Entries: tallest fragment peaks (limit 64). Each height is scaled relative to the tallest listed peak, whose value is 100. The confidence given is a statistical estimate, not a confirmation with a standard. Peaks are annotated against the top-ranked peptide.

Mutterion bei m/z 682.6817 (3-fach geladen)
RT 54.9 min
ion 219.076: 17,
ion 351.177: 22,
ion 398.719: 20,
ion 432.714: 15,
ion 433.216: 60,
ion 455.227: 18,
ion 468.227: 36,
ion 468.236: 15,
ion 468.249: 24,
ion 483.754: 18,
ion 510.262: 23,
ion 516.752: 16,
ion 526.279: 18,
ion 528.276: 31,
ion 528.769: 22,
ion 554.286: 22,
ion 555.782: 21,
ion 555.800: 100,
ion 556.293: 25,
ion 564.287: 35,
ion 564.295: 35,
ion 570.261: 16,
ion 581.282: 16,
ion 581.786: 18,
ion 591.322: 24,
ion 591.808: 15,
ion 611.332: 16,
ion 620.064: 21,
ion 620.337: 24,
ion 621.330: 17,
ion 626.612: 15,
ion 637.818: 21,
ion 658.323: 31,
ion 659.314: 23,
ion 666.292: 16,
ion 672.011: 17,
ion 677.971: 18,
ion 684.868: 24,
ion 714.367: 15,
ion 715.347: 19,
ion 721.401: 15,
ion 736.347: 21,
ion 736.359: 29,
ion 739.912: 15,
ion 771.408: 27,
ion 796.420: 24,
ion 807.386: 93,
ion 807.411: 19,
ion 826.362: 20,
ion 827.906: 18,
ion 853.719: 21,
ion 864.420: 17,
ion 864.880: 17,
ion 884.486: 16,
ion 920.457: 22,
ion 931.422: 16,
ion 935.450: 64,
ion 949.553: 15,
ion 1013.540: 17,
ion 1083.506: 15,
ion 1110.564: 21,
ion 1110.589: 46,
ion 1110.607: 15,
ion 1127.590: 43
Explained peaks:
658.32	y5
771.41	y6
884.49	y7
1013.54	y8
1110.59	y9
555.80	y9++
591.32	y10++
827.91	y13++
554.29	b4
351.18	b5++
864.42	b6
432.71	b6++
935.45	b7
468.23	b7++
516.75	b8++
581.28	b9++
637.82	b10++
433.22	b6++ isotope
581.79	b9++ isotope
Call: RHPYFYAPELLYYANK selected as M+1
Match confidence: strong
Chemical formula: C100H137N23O24
Backbone bonds with an ion: 9 of 15
Precursor neutral mass: 2045.023 Da (M+1 peak)

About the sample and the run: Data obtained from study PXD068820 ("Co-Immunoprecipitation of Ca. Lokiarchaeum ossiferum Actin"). The sample was prepared from Candidatus Lokiarchaeum ossiferum. Sample details: material: formaldehyde-crosslinked cell lysate; treatment: IgG beads (control); extract: immunoprecipitation, on-bead digest. The proteins underwent trypsin digestion. Measurements were performed with timsTOF HT as the instrument.